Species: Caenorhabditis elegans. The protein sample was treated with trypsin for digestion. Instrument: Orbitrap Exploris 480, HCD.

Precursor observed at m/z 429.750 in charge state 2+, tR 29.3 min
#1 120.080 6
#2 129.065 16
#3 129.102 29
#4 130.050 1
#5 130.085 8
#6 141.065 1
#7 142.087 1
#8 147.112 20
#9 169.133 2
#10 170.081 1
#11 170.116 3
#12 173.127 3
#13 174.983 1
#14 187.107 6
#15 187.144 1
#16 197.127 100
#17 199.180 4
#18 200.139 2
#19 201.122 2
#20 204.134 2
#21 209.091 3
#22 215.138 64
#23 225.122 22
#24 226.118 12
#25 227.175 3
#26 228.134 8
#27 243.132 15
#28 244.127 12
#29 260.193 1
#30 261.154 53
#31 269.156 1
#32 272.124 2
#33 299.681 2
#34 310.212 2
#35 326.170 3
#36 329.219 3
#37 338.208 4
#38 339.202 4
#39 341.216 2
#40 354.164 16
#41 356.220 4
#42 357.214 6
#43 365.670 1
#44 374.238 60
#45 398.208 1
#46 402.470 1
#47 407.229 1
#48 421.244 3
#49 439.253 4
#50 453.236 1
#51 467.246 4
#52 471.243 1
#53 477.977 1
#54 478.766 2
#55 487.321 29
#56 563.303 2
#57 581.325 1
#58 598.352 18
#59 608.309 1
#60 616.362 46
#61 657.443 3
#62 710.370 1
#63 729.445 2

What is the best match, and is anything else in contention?
EIEILNK (firm, 99%)

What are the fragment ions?
215.138 (a2), 374.238 (y3), 261.154 (y2), 616.362 (y5), 487.321 (y4), 129.102 (y1-18), 225.122 (b2-18), 147.112 (y1), 354.164 (b3-18), 243.132 (b2), 244.127 (y2-17), 130.085 (y1-17), 228.134 (internal LN), 357.214 (y3-17), 199.180 (internal IL-28), 467.246 (b4-18), 356.220 (y6-18^2+), 227.175 (internal IL), 729.445 (y6), 341.216 (internal ILN), 200.139 (internal LN-28), 299.681 (y5-18^2+)